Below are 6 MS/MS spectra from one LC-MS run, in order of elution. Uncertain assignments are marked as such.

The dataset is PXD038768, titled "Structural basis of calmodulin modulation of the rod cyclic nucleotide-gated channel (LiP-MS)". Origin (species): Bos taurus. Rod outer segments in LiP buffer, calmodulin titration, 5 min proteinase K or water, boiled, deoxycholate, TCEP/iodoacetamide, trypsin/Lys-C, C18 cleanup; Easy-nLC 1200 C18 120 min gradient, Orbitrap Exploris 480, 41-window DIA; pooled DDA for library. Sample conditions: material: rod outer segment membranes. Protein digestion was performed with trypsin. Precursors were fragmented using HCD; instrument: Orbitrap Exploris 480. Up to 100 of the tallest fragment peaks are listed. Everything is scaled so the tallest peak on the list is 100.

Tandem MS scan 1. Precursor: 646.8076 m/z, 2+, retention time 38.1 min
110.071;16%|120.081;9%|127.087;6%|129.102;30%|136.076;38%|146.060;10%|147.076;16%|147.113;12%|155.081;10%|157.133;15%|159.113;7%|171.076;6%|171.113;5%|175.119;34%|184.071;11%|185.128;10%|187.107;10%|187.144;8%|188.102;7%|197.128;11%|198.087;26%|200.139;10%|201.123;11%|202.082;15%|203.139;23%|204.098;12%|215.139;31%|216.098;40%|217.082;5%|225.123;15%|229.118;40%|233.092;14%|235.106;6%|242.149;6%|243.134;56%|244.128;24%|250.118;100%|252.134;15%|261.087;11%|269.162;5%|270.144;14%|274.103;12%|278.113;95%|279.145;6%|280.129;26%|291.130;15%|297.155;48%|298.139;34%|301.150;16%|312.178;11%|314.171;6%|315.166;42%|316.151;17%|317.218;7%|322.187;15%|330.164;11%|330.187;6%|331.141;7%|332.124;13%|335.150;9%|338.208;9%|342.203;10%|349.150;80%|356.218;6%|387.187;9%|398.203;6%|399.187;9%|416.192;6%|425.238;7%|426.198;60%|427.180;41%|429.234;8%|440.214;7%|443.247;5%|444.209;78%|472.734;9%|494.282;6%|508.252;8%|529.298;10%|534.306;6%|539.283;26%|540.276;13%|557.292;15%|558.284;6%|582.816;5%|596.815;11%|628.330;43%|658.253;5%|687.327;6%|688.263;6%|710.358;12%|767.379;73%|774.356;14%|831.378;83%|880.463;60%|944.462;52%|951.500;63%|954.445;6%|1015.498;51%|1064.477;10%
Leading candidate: NYALGSEM[Oxidation]VHR [near certain, 99%]
Marked peaks:
m/z 110.071: Imm-H
m/z 136.076: Imm-Y
m/z 175.119: y1+
m/z 242.149: int. ALG
m/z 250.118: a2+
m/z 261.087: b2-NH3+
m/z 274.103: int. GSE
m/z 278.113: b2+
m/z 312.178: y2+
m/z 331.141: b3-H2O+
m/z 332.124: b3-NH3+
m/z 349.150: b3+
m/z 387.187: int. LGSE
m/z 416.192: y7++
m/z 472.734: y8++
m/z 494.282: y4-CH4SO+
m/z 508.252: y9++
m/z 558.284: y4+
m/z 687.327: y5+
m/z 710.358: y6-CH4SO+
m/z 767.379: y7-CH4SO+
m/z 774.356: y6+
m/z 831.378: y7+
m/z 880.463: y8-CH4SO+
m/z 944.462: y8+
m/z 951.500: y9-CH4SO+
m/z 1015.498: y9+

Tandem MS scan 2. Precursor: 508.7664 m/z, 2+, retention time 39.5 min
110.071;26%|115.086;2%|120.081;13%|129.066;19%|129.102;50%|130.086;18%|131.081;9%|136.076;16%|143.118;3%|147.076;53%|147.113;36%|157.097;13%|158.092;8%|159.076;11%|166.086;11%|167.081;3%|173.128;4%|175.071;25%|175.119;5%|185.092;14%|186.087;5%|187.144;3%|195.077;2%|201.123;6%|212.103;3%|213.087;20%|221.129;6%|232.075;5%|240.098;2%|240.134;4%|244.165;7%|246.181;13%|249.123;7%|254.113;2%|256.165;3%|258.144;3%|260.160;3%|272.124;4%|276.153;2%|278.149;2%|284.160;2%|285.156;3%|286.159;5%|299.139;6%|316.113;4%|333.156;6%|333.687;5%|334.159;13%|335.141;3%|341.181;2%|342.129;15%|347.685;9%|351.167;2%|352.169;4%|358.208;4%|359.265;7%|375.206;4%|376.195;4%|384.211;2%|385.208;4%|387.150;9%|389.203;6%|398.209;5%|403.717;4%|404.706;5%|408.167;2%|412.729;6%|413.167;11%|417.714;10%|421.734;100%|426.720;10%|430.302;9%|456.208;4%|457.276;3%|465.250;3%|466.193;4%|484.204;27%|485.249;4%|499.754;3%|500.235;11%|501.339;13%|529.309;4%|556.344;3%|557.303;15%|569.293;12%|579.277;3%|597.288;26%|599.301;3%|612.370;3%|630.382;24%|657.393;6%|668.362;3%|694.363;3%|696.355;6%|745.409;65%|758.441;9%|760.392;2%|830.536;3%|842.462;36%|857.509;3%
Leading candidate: SSPDEAALVK [near certain, 99%]
Marked peaks:
m/z 129.102: y1-H2O+
m/z 130.086: y1-NH3+
m/z 147.076: a2+
m/z 147.113: y1+
m/z 157.097: int. SP-CO
m/z 167.081: int. SP-H2O
m/z 175.071: b2+
m/z 185.092: int. SP
m/z 213.087: int. PD
m/z 246.181: y2+
m/z 254.113: b3-H2O+
m/z 256.165: int. AAL
m/z 272.124: b3+
m/z 316.113: int. DEA
m/z 342.129: int. PDE
m/z 359.265: y3+
m/z 385.208: int. EAAL
m/z 387.150: b4+
m/z 412.729: y8-H2O++
m/z 413.167: int. PDEA
m/z 421.734: y8++
m/z 430.302: y4+
m/z 465.250: y9++
m/z 484.204: int. PDEAA
m/z 501.339: y5+
m/z 597.288: int. PDEAAL
m/z 612.370: y6-H2O+
m/z 630.382: y6+
m/z 745.409: y7+
m/z 842.462: y8+

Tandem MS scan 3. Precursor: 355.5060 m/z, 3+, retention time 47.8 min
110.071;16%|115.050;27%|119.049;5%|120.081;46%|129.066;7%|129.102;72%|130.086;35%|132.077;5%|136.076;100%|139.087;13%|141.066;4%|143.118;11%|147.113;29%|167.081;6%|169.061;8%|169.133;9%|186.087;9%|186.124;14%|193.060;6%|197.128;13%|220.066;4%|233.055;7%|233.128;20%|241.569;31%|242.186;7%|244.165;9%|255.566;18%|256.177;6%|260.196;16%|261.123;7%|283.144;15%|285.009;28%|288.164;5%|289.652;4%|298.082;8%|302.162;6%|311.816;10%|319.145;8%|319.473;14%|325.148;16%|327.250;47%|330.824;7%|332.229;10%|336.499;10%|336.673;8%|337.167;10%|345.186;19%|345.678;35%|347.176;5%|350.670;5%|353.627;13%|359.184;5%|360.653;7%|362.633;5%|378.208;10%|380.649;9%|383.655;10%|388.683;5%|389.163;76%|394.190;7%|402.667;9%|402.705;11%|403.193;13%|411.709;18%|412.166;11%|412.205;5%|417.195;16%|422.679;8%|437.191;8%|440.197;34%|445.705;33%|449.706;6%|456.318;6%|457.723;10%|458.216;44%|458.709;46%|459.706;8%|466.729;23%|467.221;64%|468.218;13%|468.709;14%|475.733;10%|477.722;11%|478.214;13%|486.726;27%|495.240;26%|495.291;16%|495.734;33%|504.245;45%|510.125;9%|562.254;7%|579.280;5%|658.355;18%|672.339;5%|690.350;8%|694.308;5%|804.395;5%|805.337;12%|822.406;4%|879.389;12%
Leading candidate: GGQDNVPVLK and a calcium ion in place of two protons (+37.947 Da), position not fixed by the fragments [very likely, 90%]
Marked peaks:
m/z 115.050: b2+
m/z 129.102: y1-H2O+
m/z 130.086: y1-NH3+
m/z 147.113: y1+
m/z 242.186: y2-H2O+
m/z 260.196: y2+
m/z 336.499: y9+++
m/z 403.193: y7-NH3++
m/z 411.709: y7++
m/z 456.318: y4+
m/z 466.729: y8-H2O++
m/z 467.221: y8-NH3++
m/z 475.733: y8++
m/z 495.240: y9-H2O++
m/z 495.734: y9-NH3++
m/z 504.245: y9++
m/z 510.125: b5+
m/z 804.395: y7-H2O+
m/z 822.406: y7+

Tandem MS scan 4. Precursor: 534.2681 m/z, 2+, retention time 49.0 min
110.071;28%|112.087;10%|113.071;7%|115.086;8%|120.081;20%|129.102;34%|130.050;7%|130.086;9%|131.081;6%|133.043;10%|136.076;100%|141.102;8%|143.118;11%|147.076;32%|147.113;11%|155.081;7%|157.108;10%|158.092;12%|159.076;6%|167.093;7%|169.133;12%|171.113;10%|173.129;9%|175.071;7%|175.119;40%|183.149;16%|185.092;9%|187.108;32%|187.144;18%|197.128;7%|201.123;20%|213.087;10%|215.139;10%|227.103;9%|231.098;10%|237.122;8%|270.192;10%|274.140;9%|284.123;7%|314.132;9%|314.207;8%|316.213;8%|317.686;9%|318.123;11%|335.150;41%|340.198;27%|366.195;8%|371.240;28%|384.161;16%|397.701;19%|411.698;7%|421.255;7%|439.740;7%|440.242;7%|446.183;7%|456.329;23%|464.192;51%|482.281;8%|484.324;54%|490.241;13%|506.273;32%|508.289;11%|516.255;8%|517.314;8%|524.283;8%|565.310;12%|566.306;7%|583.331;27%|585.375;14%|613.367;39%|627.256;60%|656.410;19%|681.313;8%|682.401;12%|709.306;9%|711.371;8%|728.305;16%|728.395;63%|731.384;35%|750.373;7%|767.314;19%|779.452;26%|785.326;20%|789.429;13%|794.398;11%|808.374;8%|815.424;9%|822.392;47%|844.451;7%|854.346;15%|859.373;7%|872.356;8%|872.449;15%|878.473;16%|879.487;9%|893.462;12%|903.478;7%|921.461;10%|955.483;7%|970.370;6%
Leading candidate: IGLHSGPC[Carbamidomethyl]VAG [likely, 70%]
Marked peaks:
m/z 110.071: Imm-H
m/z 133.043: Imm-C(cam)
m/z 143.118: a2+
m/z 147.076: y2+
m/z 171.113: b2+
m/z 411.698: b8++
m/z 421.255: b4+
m/z 508.289: b5+
m/z 565.310: b6+
m/z 794.398: a8+
m/z 822.392: b8+
m/z 893.462: a9+
m/z 921.461: b9+

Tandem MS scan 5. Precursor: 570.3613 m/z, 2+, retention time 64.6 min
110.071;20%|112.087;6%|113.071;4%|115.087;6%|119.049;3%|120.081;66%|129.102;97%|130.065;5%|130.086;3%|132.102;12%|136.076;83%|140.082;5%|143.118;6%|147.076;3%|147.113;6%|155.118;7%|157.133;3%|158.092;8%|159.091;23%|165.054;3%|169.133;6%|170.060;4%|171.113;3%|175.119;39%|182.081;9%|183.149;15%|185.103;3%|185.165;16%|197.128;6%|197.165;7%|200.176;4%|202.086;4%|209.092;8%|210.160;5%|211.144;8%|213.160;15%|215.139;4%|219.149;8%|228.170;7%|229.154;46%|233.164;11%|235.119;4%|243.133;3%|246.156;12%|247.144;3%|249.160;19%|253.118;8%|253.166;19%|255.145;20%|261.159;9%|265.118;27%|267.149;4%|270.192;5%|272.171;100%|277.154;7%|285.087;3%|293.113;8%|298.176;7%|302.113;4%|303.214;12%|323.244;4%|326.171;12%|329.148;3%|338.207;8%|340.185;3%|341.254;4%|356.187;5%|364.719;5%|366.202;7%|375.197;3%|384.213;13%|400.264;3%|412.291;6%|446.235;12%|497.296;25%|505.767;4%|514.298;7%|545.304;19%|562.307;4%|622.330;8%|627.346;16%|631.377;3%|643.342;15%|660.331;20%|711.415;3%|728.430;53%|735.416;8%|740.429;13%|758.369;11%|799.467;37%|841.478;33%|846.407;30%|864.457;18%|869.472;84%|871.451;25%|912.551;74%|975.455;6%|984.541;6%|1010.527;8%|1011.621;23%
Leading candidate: KVIAPLLTER [near certain, 99%]
Marked peaks:
m/z 112.087: Imm-R-NH3
m/z 158.092: y1-NH3+
m/z 175.119: y1+
m/z 200.176: a2+
m/z 210.160: b2-H2O+
m/z 211.144: b2-NH3+
m/z 228.170: b2+
m/z 323.244: b3-H2O+
m/z 341.254: b3+
m/z 364.719: y6++
m/z 412.291: b4+
m/z 631.377: y5+
m/z 728.430: y6+
m/z 799.467: y7+
m/z 912.551: y8+
m/z 1011.621: y9+

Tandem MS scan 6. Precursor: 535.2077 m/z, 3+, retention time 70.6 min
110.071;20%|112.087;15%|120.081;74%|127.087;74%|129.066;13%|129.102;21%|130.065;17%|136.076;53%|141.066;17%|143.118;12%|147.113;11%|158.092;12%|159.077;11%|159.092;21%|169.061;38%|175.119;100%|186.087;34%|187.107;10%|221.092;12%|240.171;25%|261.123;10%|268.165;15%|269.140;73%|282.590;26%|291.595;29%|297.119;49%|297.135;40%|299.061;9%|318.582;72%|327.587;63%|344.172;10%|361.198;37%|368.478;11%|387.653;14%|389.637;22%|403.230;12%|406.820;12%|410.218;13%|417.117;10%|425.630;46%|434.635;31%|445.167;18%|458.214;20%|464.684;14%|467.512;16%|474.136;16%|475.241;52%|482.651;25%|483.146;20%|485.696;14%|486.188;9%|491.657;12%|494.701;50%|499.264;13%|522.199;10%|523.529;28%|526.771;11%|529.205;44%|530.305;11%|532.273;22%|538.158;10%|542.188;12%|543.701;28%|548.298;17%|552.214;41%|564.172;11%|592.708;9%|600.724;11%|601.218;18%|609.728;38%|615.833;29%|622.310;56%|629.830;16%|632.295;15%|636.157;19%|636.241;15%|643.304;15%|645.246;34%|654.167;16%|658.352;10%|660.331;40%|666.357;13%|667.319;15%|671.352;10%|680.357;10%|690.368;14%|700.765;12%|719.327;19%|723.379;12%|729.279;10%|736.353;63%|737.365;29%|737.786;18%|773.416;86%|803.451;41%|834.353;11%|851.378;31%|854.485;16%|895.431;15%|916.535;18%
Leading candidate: EGQADDVDNFNWR with a calcium ion in place of two protons (+37.947 Da); the site is not settled [very likely, 90%]
Marked peaks:
m/z 112.087: Imm-R-NH3
m/z 120.081: Imm-F
m/z 158.092: y1-NH3+
m/z 159.077: a2+
m/z 159.092: Imm-W
m/z 169.061: b2-H2O+
m/z 175.119: y1+
m/z 297.119: b3-H2O+
m/z 344.172: y2-NH3+
m/z 361.198: y2+
m/z 458.214: y3-NH3+
m/z 475.241: y3+
m/z 529.205: parent-H2O+++
m/z 600.724: y9-H2O++
m/z 601.218: y9-NH3++
m/z 609.728: y9++
m/z 622.310: y4+
m/z 636.157: b6-H2O+
m/z 636.241: y10-H2O++
m/z 645.246: y10++
m/z 654.167: b6+
m/z 700.765: y11-NH3++
m/z 719.327: y5-NH3+
m/z 729.279: y12-NH3++
m/z 736.353: y5+
m/z 737.786: y12++
m/z 834.353: y6-NH3+
m/z 851.378: y6+